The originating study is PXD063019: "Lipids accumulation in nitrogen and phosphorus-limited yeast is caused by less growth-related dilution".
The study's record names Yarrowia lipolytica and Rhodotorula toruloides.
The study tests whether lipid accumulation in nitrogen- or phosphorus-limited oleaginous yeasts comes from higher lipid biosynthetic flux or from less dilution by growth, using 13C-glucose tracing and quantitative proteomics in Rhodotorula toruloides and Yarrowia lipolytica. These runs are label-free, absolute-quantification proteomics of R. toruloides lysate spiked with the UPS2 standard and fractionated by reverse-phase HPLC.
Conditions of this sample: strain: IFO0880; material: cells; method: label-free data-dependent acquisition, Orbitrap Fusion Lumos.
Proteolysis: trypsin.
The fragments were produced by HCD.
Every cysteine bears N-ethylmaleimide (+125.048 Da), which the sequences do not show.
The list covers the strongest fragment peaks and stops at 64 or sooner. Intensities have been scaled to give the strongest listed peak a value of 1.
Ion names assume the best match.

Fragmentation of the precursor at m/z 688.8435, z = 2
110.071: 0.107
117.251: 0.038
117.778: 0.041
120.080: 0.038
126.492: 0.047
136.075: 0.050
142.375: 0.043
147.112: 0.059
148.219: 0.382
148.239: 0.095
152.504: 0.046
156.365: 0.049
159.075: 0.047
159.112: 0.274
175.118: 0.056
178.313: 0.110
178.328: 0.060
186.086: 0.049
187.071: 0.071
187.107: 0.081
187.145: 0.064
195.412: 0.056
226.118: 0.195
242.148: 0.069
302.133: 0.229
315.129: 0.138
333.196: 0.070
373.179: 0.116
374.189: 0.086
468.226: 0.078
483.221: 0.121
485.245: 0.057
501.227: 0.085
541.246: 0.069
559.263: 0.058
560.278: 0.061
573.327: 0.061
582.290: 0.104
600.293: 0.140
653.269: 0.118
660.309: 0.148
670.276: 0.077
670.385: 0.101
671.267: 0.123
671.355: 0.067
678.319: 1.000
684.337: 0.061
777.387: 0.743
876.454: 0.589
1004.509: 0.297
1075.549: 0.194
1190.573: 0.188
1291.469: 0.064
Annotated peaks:
- 136.075: immonium Y
- 159.075: internal DA-28
- 159.112: a2
- 175.118: y1
- 187.071: internal DA
- 187.107: b2
- 302.133: b3
- 315.129: internal DAQ
- 483.221: b5-18
- 501.227: b5
- 582.290: b6-18
- 600.293: b6
- 660.309: y5-18
- 678.319: y5
- 777.387: y6
- 876.454: y7
- 1004.509: y8
- 1075.549: y9
- 1190.573: y10
Possible sequences:
1. SVDAQVVPENYR (prob. 99%)
Formula: C59H93N17O21; Precursor mass error: -0.5 ppm; Intensity explained: 62%; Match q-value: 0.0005; Observed mass: 1375.672 Da